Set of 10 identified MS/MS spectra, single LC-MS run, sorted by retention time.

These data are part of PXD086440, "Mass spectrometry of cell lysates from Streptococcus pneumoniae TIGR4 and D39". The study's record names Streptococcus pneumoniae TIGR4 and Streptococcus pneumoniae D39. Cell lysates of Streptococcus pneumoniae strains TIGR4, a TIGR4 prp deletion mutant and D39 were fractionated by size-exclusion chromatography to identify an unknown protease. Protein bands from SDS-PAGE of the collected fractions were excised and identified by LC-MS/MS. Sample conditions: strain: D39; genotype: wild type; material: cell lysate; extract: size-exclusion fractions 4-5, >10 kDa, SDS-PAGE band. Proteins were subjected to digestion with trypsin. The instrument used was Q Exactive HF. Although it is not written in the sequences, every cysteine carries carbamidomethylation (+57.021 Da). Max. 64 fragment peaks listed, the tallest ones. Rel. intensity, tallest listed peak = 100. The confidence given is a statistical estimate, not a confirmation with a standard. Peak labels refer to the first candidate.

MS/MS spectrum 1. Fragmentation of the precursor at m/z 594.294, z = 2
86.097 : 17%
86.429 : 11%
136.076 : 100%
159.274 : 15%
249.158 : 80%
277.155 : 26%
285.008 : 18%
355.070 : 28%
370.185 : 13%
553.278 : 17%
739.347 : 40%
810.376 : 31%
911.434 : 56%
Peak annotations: y5 = 553.278, y7 +GE = 739.347, y8 +A = 810.376, y9 +T = 911.434, b2 +YL = 277.155, a2 = 249.158, imm. L/I = 86.097, imm. Y = 136.076
Putative peptide: YLTAGESHGPR
Conf.: 0.90
Runners-up: none
Molecular formula: C51H78N16O17
Order not fixed by the main ion series: Y1-L2, G5-E6, S7-R11

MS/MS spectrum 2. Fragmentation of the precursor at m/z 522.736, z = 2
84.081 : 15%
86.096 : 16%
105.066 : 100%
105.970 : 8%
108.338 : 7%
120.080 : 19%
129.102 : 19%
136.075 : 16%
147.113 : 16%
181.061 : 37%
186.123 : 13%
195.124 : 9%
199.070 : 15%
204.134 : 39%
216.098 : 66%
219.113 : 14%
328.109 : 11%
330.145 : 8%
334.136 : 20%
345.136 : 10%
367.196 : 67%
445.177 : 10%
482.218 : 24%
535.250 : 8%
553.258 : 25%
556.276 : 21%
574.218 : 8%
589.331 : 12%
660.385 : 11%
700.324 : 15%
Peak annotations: y1 +K = 147.113, y2 +G = 204.134, y3 +Y = 367.196, y4 +D = 482.218, y5 +A = 553.258, y6 +F = 700.324, b2 +SQ = 216.098, b3 +E = 345.136, y1-18 = 129.102, y2-18 = 186.123, y5-18 = 535.250, b2-17 = 199.070, b3-17 = 328.109, int FA = 219.113, int FAD = 334.136, imm. K-17 = 84.081, imm. F = 120.080, imm. Y = 136.075
Putative peptide: SQEFADYGK
Conf.: 0.99
Runners-up: none
Molecular formula: C46H65N11O17
Order not fixed by the main ion series: S1-Q2

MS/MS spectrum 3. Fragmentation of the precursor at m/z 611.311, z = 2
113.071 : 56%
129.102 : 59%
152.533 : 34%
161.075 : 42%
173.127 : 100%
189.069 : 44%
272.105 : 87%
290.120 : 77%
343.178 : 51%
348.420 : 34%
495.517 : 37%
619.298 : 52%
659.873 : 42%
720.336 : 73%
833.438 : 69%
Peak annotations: y7 = 619.298, y9 +LT = 833.438, b2 +GM = 189.069, b3 +T = 290.120, y1-18 = 129.102, b3-18 = 272.105, a2 = 161.075
Putative peptide: GMTVLTGETGAGK
Conf.: 0.90
Runners-up: none
Molecular formula: C50H88N14O19S
Order not fixed by the main ion series: G1-M2, L5-T6, G7-K13

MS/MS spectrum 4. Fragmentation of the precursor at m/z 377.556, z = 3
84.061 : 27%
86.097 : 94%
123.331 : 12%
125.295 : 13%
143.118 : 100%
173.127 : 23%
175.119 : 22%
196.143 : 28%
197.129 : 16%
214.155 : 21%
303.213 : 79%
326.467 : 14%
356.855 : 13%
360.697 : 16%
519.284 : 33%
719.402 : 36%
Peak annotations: y1 +R = 175.119, y2 +K = 303.213, y4 +TD = 519.284, y6 +SI = 719.402, a2 = 143.118, imm. L/I = 86.097
Putative peptide: GLQISITDKR
Conf.: 0.90
Runners-up: none
Molecular formula: C48H87N15O16
Order not fixed by the main ion series: G1-I4, S5-I6, T7-D8

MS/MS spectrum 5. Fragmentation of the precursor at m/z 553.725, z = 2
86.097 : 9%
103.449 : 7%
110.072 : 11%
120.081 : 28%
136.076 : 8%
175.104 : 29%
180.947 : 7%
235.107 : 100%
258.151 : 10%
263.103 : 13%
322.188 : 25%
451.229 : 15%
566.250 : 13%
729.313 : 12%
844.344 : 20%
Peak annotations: y2 +FR = 322.188, y3 +E = 451.229, y4 +D = 566.250, y5 +Y = 729.313, y6 +D = 844.344, b2 +DF = 263.103, a2 = 235.107, imm. F = 120.081, imm. Y = 136.076
Putative peptide: DFDYDEFR
Conf.: 0.99
Runners-up: none
Molecular formula: C50H63N11O18
Order not fixed by the main ion series: D1-F2, F7-R8

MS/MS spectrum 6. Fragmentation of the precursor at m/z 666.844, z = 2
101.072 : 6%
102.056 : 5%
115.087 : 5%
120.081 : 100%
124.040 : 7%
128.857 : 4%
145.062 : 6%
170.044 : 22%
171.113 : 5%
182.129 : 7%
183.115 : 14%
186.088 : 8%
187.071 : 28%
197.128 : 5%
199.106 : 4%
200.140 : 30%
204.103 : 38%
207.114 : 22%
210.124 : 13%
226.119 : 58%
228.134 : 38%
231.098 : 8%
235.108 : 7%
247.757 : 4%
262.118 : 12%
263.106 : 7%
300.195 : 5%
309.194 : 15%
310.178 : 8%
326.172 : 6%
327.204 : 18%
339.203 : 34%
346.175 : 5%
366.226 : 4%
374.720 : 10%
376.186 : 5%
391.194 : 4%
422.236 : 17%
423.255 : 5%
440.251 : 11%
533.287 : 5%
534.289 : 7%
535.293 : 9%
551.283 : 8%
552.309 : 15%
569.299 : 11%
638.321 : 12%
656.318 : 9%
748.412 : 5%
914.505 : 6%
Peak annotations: b2 +QV = 228.134, b3 +V = 327.204, b5 +PQ = 552.309, y2-18 = 186.088, y2-17 = 187.071, b2-18 = 210.124, b3-18 = 309.194, b3-17 = 310.178, b5-17 = 535.293, a1 = 101.072, a2 = 200.140, int VP = 197.128, int SF-28 = 207.114, int PQ = 226.119, int TE = 231.098, int SF = 235.108, int FN = 262.118, int PQL = 339.203, int PQLT = 440.251, imm. E = 102.056, imm. F = 120.081
Putative peptide: QVVPQLTESFNA
Conf.: 0.90
Runners-up: none
Molecular formula: C59H93N15O20
Order not fixed by the main ion series: Q1-V2, P4-Q5, L6-A12

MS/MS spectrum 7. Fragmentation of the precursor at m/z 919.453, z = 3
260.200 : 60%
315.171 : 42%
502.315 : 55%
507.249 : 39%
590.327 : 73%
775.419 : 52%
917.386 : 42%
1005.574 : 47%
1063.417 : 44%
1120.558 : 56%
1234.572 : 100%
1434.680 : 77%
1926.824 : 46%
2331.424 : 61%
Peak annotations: y2 +IK = 260.200, y4 +EI = 502.315, y9 = 1120.558, y10 +N = 1234.572, b3 +KAD = 315.171, b5 +FK = 590.327
Putative peptide: KADFKPETAGNYSLNDTESWEIIK
Conf.: 0.90
Runners-up: none
Molecular formula: C123H186N30O42
Order not fixed by the main ion series: K1-D3, F4-K5, P6-L14, D16-W20, E21-I22, I23-K24

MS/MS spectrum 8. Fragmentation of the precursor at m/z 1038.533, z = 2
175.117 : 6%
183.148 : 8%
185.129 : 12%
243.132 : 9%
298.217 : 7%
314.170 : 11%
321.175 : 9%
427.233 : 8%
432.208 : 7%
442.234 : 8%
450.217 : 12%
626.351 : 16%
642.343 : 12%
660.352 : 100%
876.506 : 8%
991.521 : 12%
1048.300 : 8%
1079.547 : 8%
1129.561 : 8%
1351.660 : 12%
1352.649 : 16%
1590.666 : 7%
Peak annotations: y3 +SSK = 321.175, y4 +E = 450.217, y6 +PL = 660.352, y13 = 1351.660, b2 +AL = 185.129, b3 +L = 298.217, b7 = 626.351, y4-18 = 432.208, y6-18 = 642.343, int LE = 243.132, int LEA = 314.170
Putative peptide: ALLEAGAVGFSDDGIPLESSK
Conf.: 0.90
Runners-up: none
Molecular formula: C91H146N22O33
Order not fixed by the main ion series: A1-L2, E4-A7, G9-I15, P16-L17, S19-K21

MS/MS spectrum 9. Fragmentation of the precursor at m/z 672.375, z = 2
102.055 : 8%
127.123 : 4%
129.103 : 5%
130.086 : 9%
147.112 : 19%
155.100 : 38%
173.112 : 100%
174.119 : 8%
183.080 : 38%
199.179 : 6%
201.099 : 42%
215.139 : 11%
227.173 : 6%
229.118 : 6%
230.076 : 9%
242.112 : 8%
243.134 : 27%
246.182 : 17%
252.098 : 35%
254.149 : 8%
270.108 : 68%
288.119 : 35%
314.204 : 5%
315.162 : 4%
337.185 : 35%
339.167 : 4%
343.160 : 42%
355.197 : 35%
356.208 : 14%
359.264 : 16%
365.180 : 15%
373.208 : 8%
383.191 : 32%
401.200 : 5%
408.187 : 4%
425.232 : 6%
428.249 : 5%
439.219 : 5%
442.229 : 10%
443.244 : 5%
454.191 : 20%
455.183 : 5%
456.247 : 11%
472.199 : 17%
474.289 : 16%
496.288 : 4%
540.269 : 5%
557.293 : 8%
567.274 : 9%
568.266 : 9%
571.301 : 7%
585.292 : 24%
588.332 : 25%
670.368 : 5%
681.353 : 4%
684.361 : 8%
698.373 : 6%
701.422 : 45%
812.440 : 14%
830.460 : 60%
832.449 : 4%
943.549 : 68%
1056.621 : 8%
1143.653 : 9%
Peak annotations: y1 +K = 147.112, y2 +V = 246.182, y3 +L = 359.264, y4 +D = 474.289, y5 +N = 588.332, y6 +L = 701.422, y7 +E = 830.460, y8 +L = 943.549, y9 +I = 1056.621, y10 +S = 1143.653, b3 +EAS = 288.119, b4 +I = 401.200, y1-18 = 129.103, y1-17 = 130.086, y5-17 = 571.301, y7-18 = 812.440, b3-18 = 270.108, b4-18 = 383.191, a1 = 102.055, a4 = 373.208, int IL-28 = 199.179, int LE-28 = 215.139, int IL = 227.173, int DL = 229.118, int ND = 230.076, int LE = 243.134, int SIL = 314.204, int LND = 343.160, int NDLV = 442.229, int LNDL = 456.247, int ELND = 472.199
Putative peptide: EASILELNDLVK
Conf.: 0.99
Runners-up: none
Molecular formula: C59H102N14O21
Order not fixed by the main ion series: E1-A2

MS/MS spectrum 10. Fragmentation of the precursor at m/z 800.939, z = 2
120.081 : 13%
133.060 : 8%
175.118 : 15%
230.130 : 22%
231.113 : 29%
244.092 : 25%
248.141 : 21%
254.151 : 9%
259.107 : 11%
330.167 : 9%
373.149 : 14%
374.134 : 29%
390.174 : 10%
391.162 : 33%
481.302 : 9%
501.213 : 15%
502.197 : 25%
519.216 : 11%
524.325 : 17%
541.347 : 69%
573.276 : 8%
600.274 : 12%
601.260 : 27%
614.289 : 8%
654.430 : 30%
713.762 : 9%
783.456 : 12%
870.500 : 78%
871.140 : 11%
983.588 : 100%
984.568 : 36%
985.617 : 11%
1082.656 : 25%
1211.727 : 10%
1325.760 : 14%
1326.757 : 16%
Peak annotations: y1 +R = 175.118, y5 = 541.347, y6 +I = 654.430, y8 +SE = 870.500, y9 +I = 983.588, y10 +V = 1082.656, y12 +DQ = 1325.760, b3 +QFD = 391.162, b4 +Q = 519.216, y5-17 = 524.325, b2-17 = 259.107, b3-18 = 373.149, b3-17 = 374.134, b4-18 = 501.213, b4-17 = 502.197, b5-18 = 600.274, b5-17 = 601.260, a2 = 248.141, int DQ = 244.092, int PGV = 254.151, int ISE = 330.167, imm. F = 120.081, y12+i = 1326.757
Putative peptide: QFDQVISEIPGVLR
Conf.: 0.99
Runners-up: none
Molecular formula: C72H117N19O22
Order not fixed by the main ion series: Q1-F2, S7-E8, P10-L13